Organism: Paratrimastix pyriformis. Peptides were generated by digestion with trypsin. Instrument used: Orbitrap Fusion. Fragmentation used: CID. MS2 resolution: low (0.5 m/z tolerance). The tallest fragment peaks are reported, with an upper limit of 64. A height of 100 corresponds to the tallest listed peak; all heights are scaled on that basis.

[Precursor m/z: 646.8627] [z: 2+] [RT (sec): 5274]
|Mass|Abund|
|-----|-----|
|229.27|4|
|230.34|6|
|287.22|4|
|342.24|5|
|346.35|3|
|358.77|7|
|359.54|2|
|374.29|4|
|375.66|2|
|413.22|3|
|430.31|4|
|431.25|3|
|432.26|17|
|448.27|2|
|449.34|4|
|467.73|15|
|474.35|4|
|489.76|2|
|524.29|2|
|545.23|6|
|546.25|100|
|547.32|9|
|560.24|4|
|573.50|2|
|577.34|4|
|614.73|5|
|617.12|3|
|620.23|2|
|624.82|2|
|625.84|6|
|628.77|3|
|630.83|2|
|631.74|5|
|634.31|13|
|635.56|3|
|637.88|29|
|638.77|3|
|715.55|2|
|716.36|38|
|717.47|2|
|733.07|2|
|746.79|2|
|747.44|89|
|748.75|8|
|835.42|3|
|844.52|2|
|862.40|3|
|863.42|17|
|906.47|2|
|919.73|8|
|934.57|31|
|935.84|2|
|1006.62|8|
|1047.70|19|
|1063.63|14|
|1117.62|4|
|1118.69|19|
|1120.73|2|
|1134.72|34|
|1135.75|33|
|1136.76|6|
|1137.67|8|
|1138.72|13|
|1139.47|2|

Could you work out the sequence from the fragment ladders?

The neutral mass of the precursor (m/z 646.8627, 2+) is 1291.711 Da.

y series, read from the C-terminus, starting from water plus a proton (19.018):
y ion 430.31: +411.29 = a gap, left open
y ion 577.34: +147.03 = F
y ion 747.44: +170.10 = a gap that fits A + V, or G + L/I (order open)
y ion 862.40: +114.96 = D
y ion 919.73: +57.33 = G
y ion 1006.62: +86.89 = S
MH+ - last y ion: 286.10 = G with the terminal +229.16

For the b series, read from the N-terminus and start from a proton (1.007):
b1 287.22: +286.21 = G with the terminal +229.16
b2 374.29: +87.07 = S
b4 546.25: +171.96 = a gap that fits A + T, or D + G (order open)
b6 716.36: +170.11 = a gap that fits A + V, or G + L/I (order open)
b7 863.42: +147.06 = F
b8 934.57: +71.15 = A
b9 1047.70: +113.13 = L/I
b10 1118.69: +70.99 = A
Delta mass, final b ion to full peptide (MH+ minus water): 156.02 = R

These singly charged ions give only part of the sequence: [TMT6plex]-GSGD<170.11>FALAR. Leu and Ile weigh the same, so both are written L.

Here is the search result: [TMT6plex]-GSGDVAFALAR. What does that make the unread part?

170.11 = VA (calculated 170.106)
The whole peptide comes to 1291.709 Da, against 1291.711 measured.

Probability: 0.99
Fragment assignments: b4 = 546.25, y7 = 747.44, b6 = 716.36, b8 = 934.57, prec-H2O^2+ = 637.88, b10 = 1118.69, b9 = 1047.70, b7 = 863.42, b4 M+1 = 547.32, y9 = 919.73, y10 = 1006.62, y3-NH3 = 342.24, b1 = 287.22, y5 = 577.34, y4 = 430.31, b2 = 374.29, y2-NH3 = 229.27, a2 = 346.35, y8 = 862.40, b6 M+1 = 717.47, y8-H2O = 844.52